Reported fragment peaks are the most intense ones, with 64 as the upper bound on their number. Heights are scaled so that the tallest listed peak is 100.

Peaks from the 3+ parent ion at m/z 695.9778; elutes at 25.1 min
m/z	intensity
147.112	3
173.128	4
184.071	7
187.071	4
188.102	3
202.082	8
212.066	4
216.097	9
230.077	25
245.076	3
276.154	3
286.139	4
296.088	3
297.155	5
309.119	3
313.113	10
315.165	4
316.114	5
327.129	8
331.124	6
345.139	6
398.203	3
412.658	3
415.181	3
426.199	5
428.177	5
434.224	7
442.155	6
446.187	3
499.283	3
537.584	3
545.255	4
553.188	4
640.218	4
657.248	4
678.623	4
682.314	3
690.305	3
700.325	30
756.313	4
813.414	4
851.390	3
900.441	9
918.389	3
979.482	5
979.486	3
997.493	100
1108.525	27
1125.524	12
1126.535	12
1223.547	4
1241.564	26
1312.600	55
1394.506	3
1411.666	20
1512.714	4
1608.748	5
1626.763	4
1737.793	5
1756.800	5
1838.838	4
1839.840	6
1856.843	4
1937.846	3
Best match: NDTENTVADEPSIHEGTEK, very strong
PTMs: none
Molecular formula: C84H132N24O38
Theoretical neutral mass: 2084.9134 Da
Protein match: Lysostaphin resistance protein A (lyrA, Q99RT8)
Taxon: Staphylococcus aureus
Residues whose order the peaks leave open: N1-D2, H14-E15, G16-T17
Peak identities:
147.112 y1
187.071 AD internal
188.102 NT-CO internal
202.082 a2
212.066 b2-H2O
216.097 NT internal
230.077 b2
245.076 DE internal
276.154 y2
286.139 VAD internal
297.155 NTV-H2O internal
313.113 b3-H2O
315.165 NTV internal
316.114 ADE internal
327.129 TEN-H2O internal
331.124 b3
345.139 TEN internal
398.203 y7-H2O 2+
415.181 VADE internal
434.224 y4
442.155 b4-H2O
446.187 TENT internal
545.255 y5-H2O
657.248 b6-H2O
682.314 y6-H2O
690.305 precursor-NH3 3+
700.325 y6
756.313 b7-H2O
813.414 y7
900.441 y8
979.486 y9-H2O
997.493 y9
1108.525 y10-H2O
1126.535 y10
1223.547 y11-H2O
1241.564 y11
1312.600 y12
1411.666 y13
1512.714 y14
1608.748 y15-H2O
1626.763 y15
1737.793 y16-H2O
1838.838 y17-H2O
1839.840 y17-H2O isotope
1856.843 y17

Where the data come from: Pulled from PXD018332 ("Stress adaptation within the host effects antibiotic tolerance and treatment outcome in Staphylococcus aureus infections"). Organism: Staphylococcus aureus. Experimental condition: extract: insoluble protein fraction, trypsin digest. enzyme=trypsin. Instrument used: Q Exactive.